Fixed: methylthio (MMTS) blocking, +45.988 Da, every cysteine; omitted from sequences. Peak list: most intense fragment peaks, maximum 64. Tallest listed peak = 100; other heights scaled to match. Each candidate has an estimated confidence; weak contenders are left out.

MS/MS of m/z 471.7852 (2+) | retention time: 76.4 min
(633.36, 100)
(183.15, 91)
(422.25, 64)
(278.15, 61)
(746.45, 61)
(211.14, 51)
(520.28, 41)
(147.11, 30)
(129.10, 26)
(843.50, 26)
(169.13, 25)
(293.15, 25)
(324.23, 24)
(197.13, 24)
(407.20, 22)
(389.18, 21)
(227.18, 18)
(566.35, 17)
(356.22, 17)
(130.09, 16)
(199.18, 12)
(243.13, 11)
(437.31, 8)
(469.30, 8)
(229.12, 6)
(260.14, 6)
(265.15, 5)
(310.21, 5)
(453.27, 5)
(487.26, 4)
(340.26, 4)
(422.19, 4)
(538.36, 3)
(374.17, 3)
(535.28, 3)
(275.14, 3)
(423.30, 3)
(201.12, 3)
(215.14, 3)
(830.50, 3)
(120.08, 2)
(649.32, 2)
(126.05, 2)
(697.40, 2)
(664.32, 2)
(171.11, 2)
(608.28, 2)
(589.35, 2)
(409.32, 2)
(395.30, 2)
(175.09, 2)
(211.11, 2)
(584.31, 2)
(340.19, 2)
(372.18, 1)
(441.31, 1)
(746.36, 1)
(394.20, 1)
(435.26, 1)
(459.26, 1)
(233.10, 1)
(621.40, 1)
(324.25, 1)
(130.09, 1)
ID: VPIIIEMK, 0.99
Modified residues: none | Calculated mass: 941.5620 Da | Explained intensity: 89% | Backbone bonds with an ion: 7 of 7 | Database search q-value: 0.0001 | Measured neutral mass: 941.556 Da | Residues whose order the peaks leave open: none
Marked peaks:
129.10  y1-18
130.09  y1-17
147.11  y1
169.13  a2
183.15  int PI-28
197.13  b2
199.18  int II-28
211.14  int PI
215.14  int IE-28
227.18  int II
243.13  int IE
260.14  y2-18
278.15  y2
310.21  b3
324.23  int PII
340.26  int III
356.22  int IIE
374.17  int IEM
389.18  y3-18
395.30  a4
407.20  y3
422.25  y7^2
423.30  b4
437.31  int PIII
469.30  int IIIE
487.26  int IIEM
520.28  y4
566.35  int PIIIE
633.36  y5
697.40  int PIIIEM
746.45  y6
843.50  y7

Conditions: The material is from Marchantia polymorpha. The protein sample was treated with trypsin for digestion. Data were collected with HCD fragmentation on Orbitrap Exploris 480.